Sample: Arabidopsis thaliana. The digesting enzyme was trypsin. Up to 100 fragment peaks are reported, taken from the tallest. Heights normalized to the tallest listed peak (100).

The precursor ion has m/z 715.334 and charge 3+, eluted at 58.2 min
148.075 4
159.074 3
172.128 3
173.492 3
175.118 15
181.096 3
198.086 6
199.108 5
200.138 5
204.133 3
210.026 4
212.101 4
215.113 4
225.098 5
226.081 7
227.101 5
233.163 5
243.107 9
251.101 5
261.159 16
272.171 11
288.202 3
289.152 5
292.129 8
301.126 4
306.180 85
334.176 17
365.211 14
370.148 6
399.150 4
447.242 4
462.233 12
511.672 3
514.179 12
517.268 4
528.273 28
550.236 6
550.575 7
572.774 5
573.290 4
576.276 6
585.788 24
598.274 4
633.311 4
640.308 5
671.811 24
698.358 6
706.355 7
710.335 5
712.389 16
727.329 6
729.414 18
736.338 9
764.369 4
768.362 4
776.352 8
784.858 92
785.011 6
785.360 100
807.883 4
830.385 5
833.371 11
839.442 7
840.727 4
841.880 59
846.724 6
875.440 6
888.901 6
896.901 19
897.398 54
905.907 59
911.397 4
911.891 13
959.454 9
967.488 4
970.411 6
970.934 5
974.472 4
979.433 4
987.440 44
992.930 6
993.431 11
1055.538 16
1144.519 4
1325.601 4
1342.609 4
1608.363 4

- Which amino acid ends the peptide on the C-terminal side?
  R, arginine.

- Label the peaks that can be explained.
  175.118 (y1), 272.171 (y2), 729.414 (y6), 365.211 (y6²⁺), 1055.538 (y8), 528.273 (y8²⁺), 585.788 (y9²⁺), 1342.609 (y11), 671.811 (y11²⁺), 736.338 (y12²⁺), 784.858 (y13²⁺), 841.880 (y14²⁺), 905.907 (y15²⁺), 987.440 (y16²⁺), 334.176 (b2), 462.233 (b3), 576.276 (b4), 712.389 (y6-NH3), 1325.601 (y11-NH3), 727.329 (y12-H2O²⁺), 776.352 (y13-NH3²⁺), 833.371 (y14-NH3²⁺), 896.901 (y15-H2O²⁺), 897.398 (y15-NH3²⁺), 306.180 (a2), 199.108 (internal PE-CO), 212.101 (internal NP), 215.113 (internal QN-CO), 227.101 (internal PE), 243.107 (internal QN), 292.129 (internal YQ), 399.150 (internal PEGD), 514.179 (internal PEGDD), 785.360 (y13²⁺ M+1)

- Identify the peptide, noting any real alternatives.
  [+57.0215]-LYQNPEGDDYYPFGRPR
Reliability: high, 85%